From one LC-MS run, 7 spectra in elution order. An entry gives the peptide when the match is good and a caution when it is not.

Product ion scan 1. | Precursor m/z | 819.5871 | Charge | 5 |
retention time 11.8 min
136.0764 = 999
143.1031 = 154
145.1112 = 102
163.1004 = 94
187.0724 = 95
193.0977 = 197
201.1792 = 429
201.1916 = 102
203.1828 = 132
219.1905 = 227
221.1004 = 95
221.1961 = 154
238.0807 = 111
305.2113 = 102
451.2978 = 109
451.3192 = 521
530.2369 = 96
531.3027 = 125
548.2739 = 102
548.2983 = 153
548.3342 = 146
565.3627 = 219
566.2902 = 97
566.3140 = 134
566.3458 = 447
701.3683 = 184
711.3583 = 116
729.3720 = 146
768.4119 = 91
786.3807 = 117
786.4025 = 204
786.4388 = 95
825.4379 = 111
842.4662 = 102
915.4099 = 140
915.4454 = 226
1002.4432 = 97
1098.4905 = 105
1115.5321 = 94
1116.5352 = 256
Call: (itraq8)-SSSYGESGGYGDQGGYDK(itraq8)PSGGGGYGESGGYNK(itraq8) [0.60]; alternatively something unlisted [0.40]
Ion assignments: 136.08 imm. Y | 187.07 internal GE | 305.21 whole tag | 451.32 y1 | 548.30 b3-H2O | 548.33 y2-NH3 | 565.36 y2 | 566.31 b3 | 711.36 b4-H2O | 729.37 b4 | 768.41 y4-NH3 | 786.40 b5 | 825.44 y5-NH3 | 842.47 y5 | 915.45 b6 | 1098.49 b9-H2O

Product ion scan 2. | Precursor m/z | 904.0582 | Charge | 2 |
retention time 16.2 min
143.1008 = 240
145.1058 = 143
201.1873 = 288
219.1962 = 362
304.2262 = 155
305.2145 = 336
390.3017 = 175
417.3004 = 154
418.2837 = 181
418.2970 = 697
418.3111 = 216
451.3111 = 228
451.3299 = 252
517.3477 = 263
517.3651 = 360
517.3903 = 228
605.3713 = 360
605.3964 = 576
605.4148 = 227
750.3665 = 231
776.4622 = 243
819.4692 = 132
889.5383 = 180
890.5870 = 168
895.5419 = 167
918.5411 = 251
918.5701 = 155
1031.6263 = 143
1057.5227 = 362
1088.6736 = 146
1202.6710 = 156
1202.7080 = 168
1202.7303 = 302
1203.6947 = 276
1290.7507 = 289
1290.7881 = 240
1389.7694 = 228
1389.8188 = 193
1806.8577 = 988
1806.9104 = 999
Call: (itraq8)-IVSTGGVIGNPGK(itraq8) [0.99]
Modified residues: an iTRAQ 8-plex tag on the N-terminus and an iTRAQ 8-plex tag on K13
Formula: C66[13C]14H139N21[15N]2O23
Intensity explained: 38%
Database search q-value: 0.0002
Ion assignments: 305.21 whole tag | 390.30 a1 | 418.30 b1 | 451.31 y1 | 517.37 b2 | 605.40 y3 | 776.46 y5 | 889.54 y6 | 895.54 parent-NH3(2+) | 918.57 b7 | 1031.63 b8 | 1088.67 b9 | 1202.71 b10 | 1203.69 y10 | 1290.75 y11 | 1389.82 y12

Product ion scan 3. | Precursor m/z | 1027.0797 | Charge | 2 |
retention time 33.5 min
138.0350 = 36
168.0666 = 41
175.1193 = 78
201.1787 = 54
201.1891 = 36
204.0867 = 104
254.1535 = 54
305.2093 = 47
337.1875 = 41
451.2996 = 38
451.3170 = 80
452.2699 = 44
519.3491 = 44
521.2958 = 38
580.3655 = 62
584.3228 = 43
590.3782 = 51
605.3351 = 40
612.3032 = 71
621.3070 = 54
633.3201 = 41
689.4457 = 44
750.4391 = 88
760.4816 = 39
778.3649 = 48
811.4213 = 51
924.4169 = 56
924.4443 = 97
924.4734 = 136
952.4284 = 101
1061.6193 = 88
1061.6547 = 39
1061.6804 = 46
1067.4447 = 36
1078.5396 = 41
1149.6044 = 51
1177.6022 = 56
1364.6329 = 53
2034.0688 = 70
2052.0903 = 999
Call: (itraq8)-TLAVALIDSSSSNVTDR [0.90]
Modified residues: an iTRAQ 8-plex tag on the N-terminus
Formula: C79[13C]7H149N24[15N]O32
Intensity explained: 14%
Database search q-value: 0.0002
Ion assignments: 175.12 y1 | 305.21 whole tag | 590.38 b3 | 689.45 b4 | 760.48 b5 | 778.36 y7 | 952.43 y9 | 1067.44 y10

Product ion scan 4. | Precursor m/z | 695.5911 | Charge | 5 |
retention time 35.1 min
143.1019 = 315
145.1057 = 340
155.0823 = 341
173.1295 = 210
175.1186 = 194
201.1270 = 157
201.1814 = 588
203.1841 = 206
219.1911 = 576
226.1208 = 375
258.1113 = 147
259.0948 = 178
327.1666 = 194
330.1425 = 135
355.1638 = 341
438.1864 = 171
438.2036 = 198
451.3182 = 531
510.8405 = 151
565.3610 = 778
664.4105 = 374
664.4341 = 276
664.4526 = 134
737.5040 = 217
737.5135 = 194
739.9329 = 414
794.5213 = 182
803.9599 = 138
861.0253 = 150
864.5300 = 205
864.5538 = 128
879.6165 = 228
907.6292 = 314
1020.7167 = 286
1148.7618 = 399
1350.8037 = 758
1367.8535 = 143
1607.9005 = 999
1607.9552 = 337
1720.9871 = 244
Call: (itraq8)-K(itraq8)GLLQSDQELFSTPGAETVSIVNK(itraq8) [0.99]
Modified residues: an iTRAQ 8-plex tag on the N-terminus, an iTRAQ 8-plex tag on K1 and an iTRAQ 8-plex tag on K24
Formula: C133[13C]21H257N38[15N]3O48
Intensity explained: 58%
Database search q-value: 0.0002
Ion assignments: 155.08 internal PG | 226.12 internal PGA | 327.17 internal TPGA | 355.16 internal PGAE | 451.32 y1 | 565.36 y2 | 664.43 y3 | 737.51 b1 | 739.93 b8(2+) | 794.52 b2 | 803.96 y13(2+) | 864.55 y5 | 879.62 a3 | 907.63 b3 | 1020.72 b4 | 1148.76 b5 | 1350.80 b7 | 1607.90 b9 | 1720.99 b10

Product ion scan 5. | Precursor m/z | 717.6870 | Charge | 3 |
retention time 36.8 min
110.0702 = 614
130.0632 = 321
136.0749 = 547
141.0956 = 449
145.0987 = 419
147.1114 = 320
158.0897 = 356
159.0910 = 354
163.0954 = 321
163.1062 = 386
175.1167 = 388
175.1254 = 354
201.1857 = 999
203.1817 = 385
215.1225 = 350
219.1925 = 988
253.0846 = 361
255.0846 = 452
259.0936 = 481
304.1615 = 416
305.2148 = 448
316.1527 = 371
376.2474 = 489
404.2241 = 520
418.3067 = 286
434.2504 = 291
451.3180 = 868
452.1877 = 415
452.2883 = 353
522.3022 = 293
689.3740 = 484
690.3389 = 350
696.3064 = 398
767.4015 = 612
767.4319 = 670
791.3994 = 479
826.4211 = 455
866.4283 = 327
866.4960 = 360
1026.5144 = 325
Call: (itraq8)-FWEVVC(cam)AEHGIDATGR [0.90]
Modified residues: an iTRAQ 8-plex tag on the N-terminus and carbamidomethylation on C6
Formula: C88[13C]7H143N26[15N]O28S
Intensity explained: 25%
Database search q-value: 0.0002
Ion assignments: 110.07 imm. H | 158.09 y1-NH3 | 159.09 imm. W | 175.12 y1 | 305.21 whole tag | 404.22 y4 | 452.29 b1 | 767.40 b3 | 826.42 y8 | 1026.51 y10

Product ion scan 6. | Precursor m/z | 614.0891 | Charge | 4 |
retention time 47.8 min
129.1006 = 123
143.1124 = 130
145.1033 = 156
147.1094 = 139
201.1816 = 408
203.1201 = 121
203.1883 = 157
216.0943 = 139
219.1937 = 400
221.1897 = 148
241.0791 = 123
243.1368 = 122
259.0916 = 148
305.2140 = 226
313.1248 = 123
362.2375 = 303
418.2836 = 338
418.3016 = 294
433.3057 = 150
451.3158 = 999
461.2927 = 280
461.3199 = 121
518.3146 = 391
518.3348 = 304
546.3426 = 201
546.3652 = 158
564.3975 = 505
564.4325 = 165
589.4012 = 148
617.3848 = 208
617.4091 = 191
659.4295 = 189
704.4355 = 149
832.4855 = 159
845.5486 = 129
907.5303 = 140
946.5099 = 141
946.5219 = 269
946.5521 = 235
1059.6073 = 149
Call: (itraq8)-GVGVSQNIMVGSLEDVLK(itraq8) [0.99]
Modified residues: an iTRAQ 8-plex tag on the N-terminus and an iTRAQ 8-plex tag on K18
Formula: C93[13C]14H185N27[15N]2O33S
Intensity explained: 41%
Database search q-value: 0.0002
Ion assignments: 305.21 whole tag | 362.24 b1 | 433.31 a2 | 451.32 y1 | 518.31 b3 | 564.40 y2 | 617.38 b4 | 704.44 b5 | 832.49 b6 | 907.53 y5 | 946.52 b7 | 1059.61 b8

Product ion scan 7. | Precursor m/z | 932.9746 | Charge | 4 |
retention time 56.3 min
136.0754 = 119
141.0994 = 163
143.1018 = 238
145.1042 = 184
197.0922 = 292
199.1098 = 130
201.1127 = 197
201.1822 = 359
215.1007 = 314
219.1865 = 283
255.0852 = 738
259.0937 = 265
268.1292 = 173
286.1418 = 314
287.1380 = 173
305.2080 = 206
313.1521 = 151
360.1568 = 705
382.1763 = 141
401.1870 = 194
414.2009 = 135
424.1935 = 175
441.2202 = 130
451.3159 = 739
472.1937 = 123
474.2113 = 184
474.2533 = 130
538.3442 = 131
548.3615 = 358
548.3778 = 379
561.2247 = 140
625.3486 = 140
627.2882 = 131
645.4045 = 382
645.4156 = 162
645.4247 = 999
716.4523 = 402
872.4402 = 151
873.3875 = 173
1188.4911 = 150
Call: (ac)-ATANPFDLLGDDAEDPSQQLAAAEAM(ox)AAAVAPPK(itraq8) [0.60]; alternatively something unlisted [0.40]
Ion assignments: 197.09 b2-H2O | 215.10 b2 | 268.13 b3-H2O | 286.14 b3 | 313.15 internal PSQ | 360.16 internal PFD | 382.18 b4-H2O | 451.32 y1 | 548.38 y2 | 627.29 b6-NH3 | 645.42 y3 | 716.45 y4

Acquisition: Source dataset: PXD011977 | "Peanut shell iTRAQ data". The sample under study is from Arachis hypogaea. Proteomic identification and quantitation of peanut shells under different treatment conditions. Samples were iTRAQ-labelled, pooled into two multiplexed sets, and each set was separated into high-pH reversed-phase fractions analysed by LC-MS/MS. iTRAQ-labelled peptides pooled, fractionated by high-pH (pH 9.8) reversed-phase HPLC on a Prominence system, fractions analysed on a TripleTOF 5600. Sample conditions: run type: fraction series; material: shell; extract: high-pH reversed-phase peptide fraction; itraq channels: mixed treatment conditions. Digestion of the proteins employed trypsin. The instrument in this experiment was TripleTOF 5600.